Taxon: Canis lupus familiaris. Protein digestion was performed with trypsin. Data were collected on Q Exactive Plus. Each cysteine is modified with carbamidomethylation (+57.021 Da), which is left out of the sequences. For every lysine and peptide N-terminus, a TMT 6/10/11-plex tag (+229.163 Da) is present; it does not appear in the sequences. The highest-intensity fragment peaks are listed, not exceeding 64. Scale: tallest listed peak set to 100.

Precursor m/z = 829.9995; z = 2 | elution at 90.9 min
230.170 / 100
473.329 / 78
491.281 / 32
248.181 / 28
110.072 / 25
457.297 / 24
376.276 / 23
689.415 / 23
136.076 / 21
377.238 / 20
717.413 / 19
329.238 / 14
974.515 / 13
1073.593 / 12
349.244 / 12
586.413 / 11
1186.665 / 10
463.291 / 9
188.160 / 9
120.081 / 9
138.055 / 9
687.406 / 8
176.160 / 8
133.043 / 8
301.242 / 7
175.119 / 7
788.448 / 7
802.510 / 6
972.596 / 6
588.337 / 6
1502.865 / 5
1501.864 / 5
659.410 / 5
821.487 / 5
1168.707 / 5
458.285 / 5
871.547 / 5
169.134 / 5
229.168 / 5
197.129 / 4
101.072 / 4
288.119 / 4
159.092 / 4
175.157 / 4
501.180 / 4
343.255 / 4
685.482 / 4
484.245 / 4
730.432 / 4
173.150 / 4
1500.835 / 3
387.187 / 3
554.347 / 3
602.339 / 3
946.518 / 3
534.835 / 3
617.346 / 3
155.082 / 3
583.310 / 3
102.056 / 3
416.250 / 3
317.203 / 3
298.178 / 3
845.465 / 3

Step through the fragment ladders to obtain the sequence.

Taking the precursor at m/z 829.9995 with its charge of 2+, we get a neutral mass of 1657.984 Da.

For the y series, read from the C-terminus and start from water plus a proton (19.018):
y1 376.276: +357.258 = K(+229.16)
y2 473.329: +97.053 = P
y3 586.413: +113.084 = L/I
y4 685.482: +99.069 = V
y 871.547: +186.065 = a gap, perhaps W, or A + D, or E + G
y 972.596: +101.049 = T
y 1168.707: +196.111 = a gap, perhaps P + V
Spacing between the final y ion and MH+: 490.28 = a gap, perhaps F + N, after taking off the terminal +229.16

b series from the N-terminal end, starting value H+ (1.007):
b1 377.238: +376.231 = F with the terminal +229.16
b2 491.281: +114.043 = N
b3 588.337: +97.056 = P
b4 687.406: +99.069 = V
b5 788.448: +101.042 = T
b6 845.465: +57.017 = G
b7 974.515: +129.050 = E
b8 1073.593: +99.078 = V
b9 1186.665: +113.072 = L/I
Spacing between the final b ion and MH+ minus water: 454.32 = a gap, perhaps K(+229.16) + P

This spectrum was matched to FNPVTGEVLPK, which has a computed mass of 1657.981 Da. Note that the steps do not separate L from I.

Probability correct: 99%
Marked peaks: y1+ (376.28), y2+ (473.33), y3+ (586.41), y4+ (685.48), y6+ (871.55), y7+ (972.60), y9+ (1168.71), b1+ (377.24), b2+ (491.28), b3+ (588.34), b4+ (687.41), b5+ (788.45), b6+ (845.47), b7+ (974.52), b8+ (1073.59), b9+ (1186.67), a1+ (349.24), a2+ (463.29), a4+ (659.41), a7+ (946.52), parent-NH3++ (821.49), int(PV-CO) (169.13), int(PV) (197.13), int(TGE) (288.12), int(PVT) (298.18), int(VTGE) (387.19), int(PVTGEV) (583.31), immonium E (102.06), immonium F (120.08), cleaved tag (230.17)